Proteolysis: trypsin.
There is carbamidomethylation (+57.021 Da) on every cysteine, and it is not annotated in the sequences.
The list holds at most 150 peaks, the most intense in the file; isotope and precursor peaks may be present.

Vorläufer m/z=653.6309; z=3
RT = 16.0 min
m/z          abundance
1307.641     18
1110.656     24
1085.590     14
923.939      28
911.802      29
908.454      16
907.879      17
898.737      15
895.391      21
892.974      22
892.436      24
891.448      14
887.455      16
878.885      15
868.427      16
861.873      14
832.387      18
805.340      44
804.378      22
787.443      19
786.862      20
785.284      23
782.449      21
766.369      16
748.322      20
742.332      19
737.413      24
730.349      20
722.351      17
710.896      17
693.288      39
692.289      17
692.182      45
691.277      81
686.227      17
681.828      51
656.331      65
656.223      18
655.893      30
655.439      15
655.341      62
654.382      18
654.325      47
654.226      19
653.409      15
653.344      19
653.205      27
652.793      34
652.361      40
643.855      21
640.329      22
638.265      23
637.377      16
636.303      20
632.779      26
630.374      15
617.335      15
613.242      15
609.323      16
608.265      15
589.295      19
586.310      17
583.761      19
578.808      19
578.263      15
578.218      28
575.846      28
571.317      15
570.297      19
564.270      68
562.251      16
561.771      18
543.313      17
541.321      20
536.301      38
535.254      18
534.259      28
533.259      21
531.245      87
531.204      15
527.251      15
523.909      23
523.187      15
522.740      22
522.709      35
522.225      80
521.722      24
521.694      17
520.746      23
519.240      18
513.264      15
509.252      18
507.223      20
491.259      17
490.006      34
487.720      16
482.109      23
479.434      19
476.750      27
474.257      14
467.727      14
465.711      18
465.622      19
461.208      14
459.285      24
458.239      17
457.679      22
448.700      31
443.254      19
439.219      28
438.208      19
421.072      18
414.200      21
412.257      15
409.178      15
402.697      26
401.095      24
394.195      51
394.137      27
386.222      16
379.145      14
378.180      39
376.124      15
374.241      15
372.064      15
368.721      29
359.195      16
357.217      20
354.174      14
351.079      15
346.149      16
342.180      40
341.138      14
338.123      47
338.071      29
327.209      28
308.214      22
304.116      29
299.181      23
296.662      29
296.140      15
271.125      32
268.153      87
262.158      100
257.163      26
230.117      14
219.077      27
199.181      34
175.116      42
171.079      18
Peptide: DLKM[Oxidation]EDFM[Oxidation]LLCPDGSR 0.90
Mass error: +6.4 ppm
Share of listed intensity explained: 10%
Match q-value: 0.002
Assignments:
m/z 531.25: y5
m/z 691.28: y6
m/z 175.12: y1
m/z 402.70: y7++
m/z 521.72: b8++
m/z 804.38: y7
m/z 895.39: b7
m/z 748.32: b6
m/z 357.22: b3
m/z 346.15: y6++
m/z 578.26: b9++